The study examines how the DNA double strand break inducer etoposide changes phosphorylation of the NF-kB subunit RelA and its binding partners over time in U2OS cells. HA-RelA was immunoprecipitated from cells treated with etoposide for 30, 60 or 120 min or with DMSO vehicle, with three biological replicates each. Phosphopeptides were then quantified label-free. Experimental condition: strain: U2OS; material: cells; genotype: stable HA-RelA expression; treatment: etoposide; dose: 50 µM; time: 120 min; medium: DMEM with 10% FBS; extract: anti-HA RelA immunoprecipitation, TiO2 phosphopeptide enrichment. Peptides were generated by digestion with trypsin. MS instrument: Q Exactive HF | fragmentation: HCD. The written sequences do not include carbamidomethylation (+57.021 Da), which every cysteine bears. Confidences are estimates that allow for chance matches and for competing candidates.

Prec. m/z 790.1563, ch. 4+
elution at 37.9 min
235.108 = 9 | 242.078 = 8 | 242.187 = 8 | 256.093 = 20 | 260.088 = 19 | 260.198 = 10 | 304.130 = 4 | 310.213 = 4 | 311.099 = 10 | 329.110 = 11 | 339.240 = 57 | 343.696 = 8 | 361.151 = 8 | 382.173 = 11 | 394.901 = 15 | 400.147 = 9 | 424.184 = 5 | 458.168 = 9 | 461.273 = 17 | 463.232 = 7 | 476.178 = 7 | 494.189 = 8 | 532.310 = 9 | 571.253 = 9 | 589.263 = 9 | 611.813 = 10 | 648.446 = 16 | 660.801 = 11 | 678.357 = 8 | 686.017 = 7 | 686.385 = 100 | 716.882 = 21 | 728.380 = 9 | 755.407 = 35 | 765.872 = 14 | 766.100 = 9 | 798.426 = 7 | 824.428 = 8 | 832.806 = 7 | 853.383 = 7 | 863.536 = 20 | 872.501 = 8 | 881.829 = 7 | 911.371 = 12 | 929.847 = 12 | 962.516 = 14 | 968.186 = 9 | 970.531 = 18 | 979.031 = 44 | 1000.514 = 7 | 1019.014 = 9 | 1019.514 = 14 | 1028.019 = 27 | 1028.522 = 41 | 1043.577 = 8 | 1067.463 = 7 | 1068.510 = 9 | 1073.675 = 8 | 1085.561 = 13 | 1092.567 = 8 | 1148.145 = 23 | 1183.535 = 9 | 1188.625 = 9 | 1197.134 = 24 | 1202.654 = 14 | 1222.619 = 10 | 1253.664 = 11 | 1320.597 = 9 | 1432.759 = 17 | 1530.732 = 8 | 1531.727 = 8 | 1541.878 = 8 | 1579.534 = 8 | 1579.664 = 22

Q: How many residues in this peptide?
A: It contains 30 residues.

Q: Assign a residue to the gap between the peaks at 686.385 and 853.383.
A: The step is 166.998; serine (S) with phosphorylation has residue mass 166.998 and matches it.

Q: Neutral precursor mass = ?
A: Subtract 1.00728 from the m/z and multiply the result by 4: 3156.596 Da.

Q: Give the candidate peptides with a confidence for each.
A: ASDGSFSLPLKPVISQPIHDSKS[+79.9663]PGASNLK [secure, 99%]

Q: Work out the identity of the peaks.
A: y7 = 686.385 | internal PLK = 339.240 | b19-H2O^2 = 979.031 | y19^2+i = 1028.522 | y8-H3PO4 = 755.407 | y19^2 = 1028.019 | y22^2 = 1197.134 | y22-H3PO4^2 = 1148.145 | y14-H3PO4^2 = 716.882 | b3-H2O = 256.093 | internal SDG = 260.088 | y10-H3PO4 = 970.531 | y4 = 461.273 | y14-H3PO4 = 1432.759 | internal PLKPVI = 648.446 | y19-NH3^2 = 1019.514 | y14^2 = 765.872 | b11-H2O = 1085.561 | y12^2 = 660.801 | y12-H3PO4 = 1222.619 | y12-H3PO4^2 = 611.813 | y2 = 260.198 | y5 = 532.310 | b5-H2O = 400.147 | y20^3 = 728.380 | y10 = 1068.510 | internal SF = 235.108 | y19-H2O^2 = 1019.014 | y11 = 1183.535 | y12 = 1320.597 | y22-NH3^2 = 1188.625 | y16-H3PO4^2 = 824.428 | y2-H2O = 242.187 | internal PIHDSK = 678.357 | y14+i = 1531.727 | y7^2 = 343.696 | y14 = 1530.732 | internal SDG-H2O = 242.078 | y22^3 = 798.426 | y8 = 853.383 | internal PIHD = 463.232 | y28^3 = 1000.514 | internal PVI = 310.213

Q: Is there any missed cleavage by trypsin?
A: 1 missed: after K22.

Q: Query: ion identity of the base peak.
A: m/z 686.385 corresponds to y7, i.e. the last 7 residues (PGASNLK), charge 1+.

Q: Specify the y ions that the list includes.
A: y2, y4, y5, y7, y8, y10, y11, y12, y14, y19, y20, y22 and y28.